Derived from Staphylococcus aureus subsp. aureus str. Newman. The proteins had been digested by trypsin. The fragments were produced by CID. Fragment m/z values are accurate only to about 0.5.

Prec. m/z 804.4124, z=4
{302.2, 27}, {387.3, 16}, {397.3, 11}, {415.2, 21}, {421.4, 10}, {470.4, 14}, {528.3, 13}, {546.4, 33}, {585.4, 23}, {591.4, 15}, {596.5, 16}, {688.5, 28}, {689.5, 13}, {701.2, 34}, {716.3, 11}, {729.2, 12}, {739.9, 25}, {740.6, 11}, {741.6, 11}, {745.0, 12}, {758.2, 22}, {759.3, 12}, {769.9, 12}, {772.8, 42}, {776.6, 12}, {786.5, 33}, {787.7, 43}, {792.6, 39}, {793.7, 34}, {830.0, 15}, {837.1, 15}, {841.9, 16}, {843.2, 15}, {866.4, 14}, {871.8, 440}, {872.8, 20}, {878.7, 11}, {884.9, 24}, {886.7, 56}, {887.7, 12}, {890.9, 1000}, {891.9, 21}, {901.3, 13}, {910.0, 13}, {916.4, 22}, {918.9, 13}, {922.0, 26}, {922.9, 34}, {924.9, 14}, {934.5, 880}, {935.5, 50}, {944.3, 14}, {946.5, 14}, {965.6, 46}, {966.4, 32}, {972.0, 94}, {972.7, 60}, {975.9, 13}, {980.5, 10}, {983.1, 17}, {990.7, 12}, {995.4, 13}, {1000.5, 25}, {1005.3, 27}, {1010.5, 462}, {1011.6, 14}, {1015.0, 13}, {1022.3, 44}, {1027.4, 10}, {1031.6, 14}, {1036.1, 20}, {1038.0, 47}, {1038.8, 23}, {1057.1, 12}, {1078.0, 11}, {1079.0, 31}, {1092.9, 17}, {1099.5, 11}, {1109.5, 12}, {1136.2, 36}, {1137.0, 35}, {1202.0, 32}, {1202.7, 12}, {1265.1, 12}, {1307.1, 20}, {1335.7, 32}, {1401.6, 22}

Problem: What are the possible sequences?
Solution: {"SVDIMGPLMDLLSASVEEK(+8)PYNEPGIVHR(+10)": "confident"}

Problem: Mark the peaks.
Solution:
890.9,y24^3+
934.5,y25^3+
1010.5,y27^3+
871.8,y23^3+
972.0,y26^3+
886.7,y15^2+
965.6,y17^2+
1022.3,y18^2+
1136.2,y20^2+
546.4,b5
688.5,y6
302.2,b3
922.0,y16^2+
415.2,b4
689.5,y6 13C

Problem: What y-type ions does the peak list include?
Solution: y6, y15, y16, y17, y18, y20, y23, y24, y25, y26 and y27.

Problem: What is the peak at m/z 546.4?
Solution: m/z 546.4 corresponds to b5, i.e. the first 5 residues (SVDIM), charge 1+.

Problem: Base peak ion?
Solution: The ion y24^3+ gives the peak at m/z 890.9; it corresponds to the last 24 residues (GPLMDLLSASVEEKPYNEPGIVHR), charge 3+.